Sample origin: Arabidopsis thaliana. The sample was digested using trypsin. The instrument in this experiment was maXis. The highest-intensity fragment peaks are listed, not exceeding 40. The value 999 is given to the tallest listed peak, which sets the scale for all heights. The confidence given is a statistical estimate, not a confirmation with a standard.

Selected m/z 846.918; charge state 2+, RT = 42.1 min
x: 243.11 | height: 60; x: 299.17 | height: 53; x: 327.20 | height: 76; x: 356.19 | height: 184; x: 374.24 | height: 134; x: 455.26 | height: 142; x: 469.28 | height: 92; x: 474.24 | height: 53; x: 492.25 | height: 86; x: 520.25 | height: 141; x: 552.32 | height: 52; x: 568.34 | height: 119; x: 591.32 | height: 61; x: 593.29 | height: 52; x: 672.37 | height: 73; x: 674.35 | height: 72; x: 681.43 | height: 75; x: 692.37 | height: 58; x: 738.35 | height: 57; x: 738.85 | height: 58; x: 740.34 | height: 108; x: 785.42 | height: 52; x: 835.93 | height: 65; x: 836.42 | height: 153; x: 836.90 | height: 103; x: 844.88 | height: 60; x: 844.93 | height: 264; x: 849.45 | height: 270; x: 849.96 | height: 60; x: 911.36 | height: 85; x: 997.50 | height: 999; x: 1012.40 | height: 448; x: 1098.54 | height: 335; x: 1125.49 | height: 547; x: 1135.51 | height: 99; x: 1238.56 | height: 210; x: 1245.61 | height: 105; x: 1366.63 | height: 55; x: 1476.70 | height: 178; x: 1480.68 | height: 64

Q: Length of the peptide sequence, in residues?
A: 15 residues.

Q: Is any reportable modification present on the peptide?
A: Yes, specifically oxidation on M9.

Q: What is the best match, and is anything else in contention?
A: VLNQLLTEM(ox)DGMNAK, probability 0.98

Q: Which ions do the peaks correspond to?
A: {"b3": 327.20, "internal LNQ": 356.19, "b4": 455.26, "internal LNQL": 469.28, "y5": 520.25, "b5": 568.34, "b6": 681.43, "y8": 911.36, "y9": 1012.40, "y10": 1125.49, "y11": 1238.56, "y12": 1366.63, "y13": 1480.68}

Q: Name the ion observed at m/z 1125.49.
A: At m/z 1125.49 the ion is y10, which denotes the last 10 residues (LTEMDGMNAK), charge 1+.

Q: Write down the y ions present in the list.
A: y5, y8, y9, y10, y11, y12 and y13.